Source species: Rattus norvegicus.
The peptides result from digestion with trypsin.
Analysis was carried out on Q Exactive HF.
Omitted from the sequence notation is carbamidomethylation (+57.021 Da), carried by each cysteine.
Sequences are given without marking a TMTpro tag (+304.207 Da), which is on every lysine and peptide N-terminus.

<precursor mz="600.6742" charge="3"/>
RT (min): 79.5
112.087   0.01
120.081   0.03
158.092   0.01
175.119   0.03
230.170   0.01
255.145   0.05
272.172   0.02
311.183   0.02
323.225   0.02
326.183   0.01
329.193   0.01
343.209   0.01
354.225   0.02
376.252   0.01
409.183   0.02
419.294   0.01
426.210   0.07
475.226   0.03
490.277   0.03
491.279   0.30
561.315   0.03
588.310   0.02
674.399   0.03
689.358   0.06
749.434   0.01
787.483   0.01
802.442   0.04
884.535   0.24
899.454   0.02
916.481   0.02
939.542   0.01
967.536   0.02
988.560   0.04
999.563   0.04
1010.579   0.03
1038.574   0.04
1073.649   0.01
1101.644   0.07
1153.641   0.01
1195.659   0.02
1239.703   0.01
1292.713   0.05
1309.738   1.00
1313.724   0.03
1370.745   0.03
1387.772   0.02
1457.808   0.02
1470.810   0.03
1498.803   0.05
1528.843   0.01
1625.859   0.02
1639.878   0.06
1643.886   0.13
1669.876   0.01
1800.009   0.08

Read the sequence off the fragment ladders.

From precursor m/z 600.6742 and charge 3+, the neutral mass comes to 1799.001 Da.

Starting from water plus a proton (19.018), the y series reads from the C-terminus:
y1 175.119: +156.101 = R
y2 272.172: +97.053 = P
y3 343.209: +71.037 = A
y4 490.277: +147.068 = F
y5 561.315: +71.038 = A
y6 674.399: +113.084 = L/I
y7 787.483: +113.084 = L/I
y8 884.535: +97.052 = P
y9 999.563: +115.028 = D
y(n) 1309.738: +310.175 = an open gap
From the last y ion to the whole peptide (MH+): 490.27 = a gap, perhaps W, or A + D, or E + G, after taking off the terminal +304.21

b ladder (N-terminus first), start = proton (1.007):
b1 376.252: +375.245 = A with the terminal +304.21
b2 491.279: +115.027 = D
b(n) 916.481: +425.202 = an open gap
b(n) 1239.703: +323.222 = an open gap
b(n) 1457.808: +218.105 = a gap, perhaps A + F
b(n) 1528.843: +71.035 = A
What is left from the last b ion to MH+ less water: 253.15 = a gap, perhaps P + R

What the steps support is AD[310.175 Da]DPLLAFAPR; they leave the rest open. Each L may be isoleucine.

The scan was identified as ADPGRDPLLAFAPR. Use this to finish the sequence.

The gap of 310.175 is PGR, calculated 310.175.
The whole peptide comes to 1799.001 Da, against 1799.001 measured.

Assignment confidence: 99%
Peak annotations: y1 (175.119); y2 (272.172); y3 (343.209); y4 (490.277); y5 (561.315); y6 (674.399); y7 (787.483); y8 (884.535); y9 (999.563); y12 (1309.738); b1 (376.252); b2 (491.279); b6 (916.481); b9 (1239.703); b11 (1457.808); b12 (1528.843); y1-NH3 (158.092); y2-NH3 (255.145); y3-NH3 (326.183); y6-NH3^2 (329.193); y11-NH3 (1195.659); b6-NH3 (899.454); precursor (1800.009); internal PGR (311.183); internal DPGR (426.210); imm(R-NH3) (112.087); imm(F) (120.081)